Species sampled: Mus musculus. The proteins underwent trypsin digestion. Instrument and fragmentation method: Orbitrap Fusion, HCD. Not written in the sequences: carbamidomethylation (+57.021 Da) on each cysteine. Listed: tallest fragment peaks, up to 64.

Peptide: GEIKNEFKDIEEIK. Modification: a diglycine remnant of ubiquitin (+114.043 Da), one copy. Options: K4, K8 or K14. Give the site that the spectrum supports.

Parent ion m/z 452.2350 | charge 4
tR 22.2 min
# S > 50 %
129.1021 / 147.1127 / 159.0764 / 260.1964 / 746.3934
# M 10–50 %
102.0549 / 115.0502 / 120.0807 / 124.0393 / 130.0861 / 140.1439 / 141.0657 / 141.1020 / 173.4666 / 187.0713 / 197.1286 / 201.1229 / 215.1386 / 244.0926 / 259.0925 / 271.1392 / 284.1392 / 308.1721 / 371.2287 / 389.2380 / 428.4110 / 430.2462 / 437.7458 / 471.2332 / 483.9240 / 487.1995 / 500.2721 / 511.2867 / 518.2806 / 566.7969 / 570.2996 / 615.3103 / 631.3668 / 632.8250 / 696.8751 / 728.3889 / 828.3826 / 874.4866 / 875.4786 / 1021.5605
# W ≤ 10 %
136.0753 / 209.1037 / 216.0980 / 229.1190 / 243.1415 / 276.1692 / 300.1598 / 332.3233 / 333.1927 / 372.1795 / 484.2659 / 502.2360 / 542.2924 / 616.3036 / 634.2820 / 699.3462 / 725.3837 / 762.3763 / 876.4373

It is K4, and not K8, that fits y7 2+ at 437.7458, y8 2+ at 511.2867 and y7 at 874.4866. The assignment to K4 agrees with y1 at 147.1127, y2 at 260.1964 and y6 at 746.3934, while the assignment to K14 does not. The modification is assigned to K4: GEIK[+114.0429]NEFKDIEEIK.

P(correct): 90%
Labelled peaks:
147.1127 y1
260.1964 y2
389.2380 y3
518.2806 y4
631.3668 y5
746.3934 y6
874.4866 y7
437.7458 y7 2+
1021.5605 y8
511.2867 y8 2+
632.8250 y10 2+
187.0713 b2
542.2924 b4
129.1021 y1-H2O
130.0861 y1-NH3
371.2287 y3-H2O
500.2721 y4-H2O
728.3889 y6-H2O
566.7969 y9-H2O 2+
159.0764 a2
201.1229 int. DI-CO
216.0980 int. NE-CO
229.1190 int. DI
244.0926 int. NE
259.0925 int. EE
276.1692 int. FK
372.1795 int. IEE
487.1995 int. DIEE
102.0549 imm(E)
120.0807 imm(F)